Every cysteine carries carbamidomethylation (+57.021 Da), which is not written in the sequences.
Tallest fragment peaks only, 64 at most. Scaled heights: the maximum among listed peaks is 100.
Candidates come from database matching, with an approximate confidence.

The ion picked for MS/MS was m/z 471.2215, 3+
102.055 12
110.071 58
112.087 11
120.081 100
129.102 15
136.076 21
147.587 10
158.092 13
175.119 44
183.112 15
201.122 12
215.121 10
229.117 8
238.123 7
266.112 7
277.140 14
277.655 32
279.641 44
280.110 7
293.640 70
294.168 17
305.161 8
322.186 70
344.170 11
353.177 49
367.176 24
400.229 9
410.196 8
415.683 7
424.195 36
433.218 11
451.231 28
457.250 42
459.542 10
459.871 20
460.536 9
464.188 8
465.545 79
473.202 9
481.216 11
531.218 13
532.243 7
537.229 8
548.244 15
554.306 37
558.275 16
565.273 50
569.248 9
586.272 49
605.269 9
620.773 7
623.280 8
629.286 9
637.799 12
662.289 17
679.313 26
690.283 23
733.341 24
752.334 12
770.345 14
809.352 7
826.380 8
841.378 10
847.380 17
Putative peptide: HRYEFNNEFR - confident, 99%
Theoretical neutral mass: 1410.6429 Da | Matched intensity: 66% | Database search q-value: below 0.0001 | From protein: CTP synthase (pyrG, A0ABN3ZDM4) | Protein positions: 461-470 | Taxon: Bacillus atrophaeus | Observed mass: 1410.643 Da
Labelled peaks: 175.12 [y1] | 322.19 [y2] | 451.23 [y3] | 565.27 [y4] | 679.31 [y5] | 826.38 [y6] | 637.80 [y9^2] | 294.17 [b2] | 147.59 [b2^2] | 229.12 [b3^2] | 586.27 [b4] | 293.64 [b4^2] | 733.34 [b5] | 367.18 [b5^2] | 847.38 [b6] | 424.20 [b6^2] | 481.22 [b7^2] | 158.09 [y1-NH3] | 305.16 [y2-NH3] | 433.22 [y3-H2O] | 548.24 [y4-NH3] | 662.29 [y5-NH3] | 809.35 [y6-NH3] | 629.29 [y9-NH3^2] | 277.14 [b2-NH3] | 569.25 [b4-NH3] | 415.68 [b6-NH3^2] | 537.23 [b8-NH3^2] | 558.28 [a4] | 465.55 [p-NH3^3] | 102.06 [immonium E] | 110.07 [immonium H] | 112.09 [immonium R-NH3] | 120.08 [immonium F] | 136.08 [immonium Y]

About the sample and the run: Species: Bacillus atrophaeus ATCC 9372. The peptides come from proteins digested with trypsin. Note that the instrument was Q Exactive HF.